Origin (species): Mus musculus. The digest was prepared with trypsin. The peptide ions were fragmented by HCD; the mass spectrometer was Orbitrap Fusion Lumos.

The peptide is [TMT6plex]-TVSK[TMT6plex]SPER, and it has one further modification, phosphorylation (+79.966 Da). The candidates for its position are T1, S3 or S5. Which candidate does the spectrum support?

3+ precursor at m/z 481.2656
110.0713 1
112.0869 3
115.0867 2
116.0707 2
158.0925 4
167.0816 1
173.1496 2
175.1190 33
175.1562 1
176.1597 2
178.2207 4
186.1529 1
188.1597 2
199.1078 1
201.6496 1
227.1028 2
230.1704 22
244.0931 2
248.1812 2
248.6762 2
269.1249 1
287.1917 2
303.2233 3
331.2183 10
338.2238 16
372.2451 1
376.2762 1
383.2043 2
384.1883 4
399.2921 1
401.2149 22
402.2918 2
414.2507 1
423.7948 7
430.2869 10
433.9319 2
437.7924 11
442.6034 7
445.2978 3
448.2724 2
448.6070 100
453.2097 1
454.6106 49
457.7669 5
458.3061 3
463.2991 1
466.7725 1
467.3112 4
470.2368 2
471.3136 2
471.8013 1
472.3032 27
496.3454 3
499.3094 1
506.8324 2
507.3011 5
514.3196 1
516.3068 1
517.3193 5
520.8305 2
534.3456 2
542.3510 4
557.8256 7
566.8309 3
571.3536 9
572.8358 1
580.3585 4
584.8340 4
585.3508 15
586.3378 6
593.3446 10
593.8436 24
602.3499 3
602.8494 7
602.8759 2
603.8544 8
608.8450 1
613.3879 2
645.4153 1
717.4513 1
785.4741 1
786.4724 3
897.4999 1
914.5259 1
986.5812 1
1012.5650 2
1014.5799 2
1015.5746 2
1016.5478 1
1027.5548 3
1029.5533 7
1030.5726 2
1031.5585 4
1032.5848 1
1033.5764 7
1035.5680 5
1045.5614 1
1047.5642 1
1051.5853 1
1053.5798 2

It sits on S5: [TMT6plex]-TVSK[TMT6plex]S[Phospho]PER. The evidence from b4++ at 437.7924 and b3 at 517.3193 fits S5 and not S3. Judged by b1 at 331.2183, b2 at 430.2869 and b4++ at 437.7924, the fit is to S5 and not to T1.

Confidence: 0.99
What each peak is:
Imm-R-NH3: 112.0869
y1-NH3: 158.0925
y1: 175.1190
int. PE-CO: 199.1078
int. PE: 227.1028
tag ion: 230.1704
a1: 303.2233
b1: 331.2183
y3-H2O: 383.2043
y3-NH3: 384.1883
y3: 401.2149
a2: 402.2918
y5-H3PO4++: 414.2507
b2: 430.2869
b4++: 437.7924
int. SK[TMT6plex]: 445.2978
p-H3PO4+++: 448.6070
y6-H3PO4++: 457.7669
y4-H3PO4: 470.2368
b5-H3PO4++: 472.3032
b3-H2O: 499.3094
y7-H3PO4++: 507.3011
b3: 517.3193
b6-H3PO4++: 520.8305
b7-H3PO4++: 585.3508
y6-H3PO4: 914.5259